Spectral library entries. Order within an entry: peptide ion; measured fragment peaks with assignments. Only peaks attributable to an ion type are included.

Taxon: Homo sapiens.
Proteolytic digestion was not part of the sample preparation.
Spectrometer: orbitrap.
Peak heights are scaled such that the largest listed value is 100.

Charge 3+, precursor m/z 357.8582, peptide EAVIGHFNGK
84.045/14 [Imm-E-18]
84.082/18 [Imm-K-17]
86.097/81 [Imm-L/I]
102.055/6 [a1]
110.072/12 [Imm-H]
120.081/4 [Imm-F]
129.103/22 [y1-18]
130.087/5 [y1-17]
143.118/8 [int. AV-28]
147.113/5 [y1]
167.093/5 [int. GH-28]
171.113/5 [int. AV]
173.093/5 [a2]
183.077/10 [b2-18]
195.088/16 [int. GH]
204.135/7 [y2]
318.177/7 [y3]
342.158/5 [int. GHF]
436.242/4 [y8^2+]
465.247/25 [y4]
602.310/47 [y5]
642.298/6 [y6-17]
659.324/100 [y6]
772.415/52 [y7]
Reliability: 0.99

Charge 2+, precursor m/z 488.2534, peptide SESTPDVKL
70.066/39 [Imm-P]
72.081/39 [Imm-V]
84.081/9 [Imm-K-17]
86.097/60 [Imm-L/I]
102.056/8 [Imm-E]
189.087/100 [a2]
213.087/18 [int. PD]
217.082/68 [b2]
228.171/11 [int. VK]
260.197/26 [y2]
286.104/11 [b3-18]
286.178/14 [y5^2+]
312.155/27 [int. PDV]
359.266/20 [y3]
440.250/11 [int. PDVK]
571.347/80 [y5]
759.428/33 [y7]
Reliability: 0.98

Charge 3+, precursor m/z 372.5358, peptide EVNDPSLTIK
84.045/21 [Imm-E-18]
84.082/21 [Imm-K-17]
86.097/100 [Imm-L/I]
88.040/10 [Imm-D]
102.056/9 [a1]
129.102/30 [y1-18]
130.086/19 [y1-17]
147.113/42 [y1]
187.145/21 [int. LT-28]
201.124/19 [a2]
211.108/17 [b2-18]
215.139/12 [int. LT]
230.077/17 [int. ND]
260.197/18 [y2]
325.150/13 [b3-18]
361.245/26 [y3]
440.178/16 [b4-18]
474.331/18 [y4]
561.363/15 [y5]
640.404/13 [y6-18]
658.414/9 [y6]
Reliability: 0.99

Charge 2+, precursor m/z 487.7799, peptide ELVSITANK
72.082/84 [Imm-V]
84.081/5 [Imm-K-17]
86.097/81 [Imm-L/I]
102.056/5 [a1]
129.103/17 [y1-18]
147.113/6 [y1]
159.113/5 [int. VS-28]
173.129/11 [int. SI-28]
187.108/9 [int. VS]
201.124/10 [int. SI]
215.140/71 [a2]
225.124/12 [b2-18]
243.134/32 [b2]
261.156/20 [y2]
284.162/8 [int. SIT-18]
302.172/5 [int. SIT]
324.193/8 [b3-18]
332.193/16 [y3]
411.224/8 [b4-18]
433.241/51 [y4]
546.325/26 [y5]
633.357/100 [y6]
732.426/45 [y7]
Reliability: 0.99

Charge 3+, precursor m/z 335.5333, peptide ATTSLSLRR
74.060/11 [Imm-T]
86.096/10 [Imm-L/I]
112.087/4 [Imm-R-17]
145.098/14 [a2]
155.081/2 [b2-18]
161.092/3 [int. TS-28]
173.092/9 [b2]
175.120/13 [y1]
189.087/3 [int. TS]
322.715/5 [y5^2+]
514.311/12 [y4-17]
531.339/3 [y4]
627.396/6 [y5-17]
713.440/3 [y6-18]
714.427/7 [y6-17]
731.456/33 [y6]
814.489/8 [y7-18]
832.501/100 [y7]
915.541/7 [y8-18]
933.548/39 [y8]
Reliability: 0.99

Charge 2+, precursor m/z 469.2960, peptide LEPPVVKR
70.066/11 [Imm-P]
84.081/2 [Imm-K-17]
86.097/8 [Imm-L/I]
102.055/1 [Imm-E]
175.119/3 [y1]
215.140/10 [a2]
243.134/6 [b2]
402.284/1 [y3]
501.351/2 [y4]
521.344/1 [int. PPVVK]
598.403/32 [y5]
695.456/100 [y6]
806.491/3 [y7-18]
Reliability: 0.99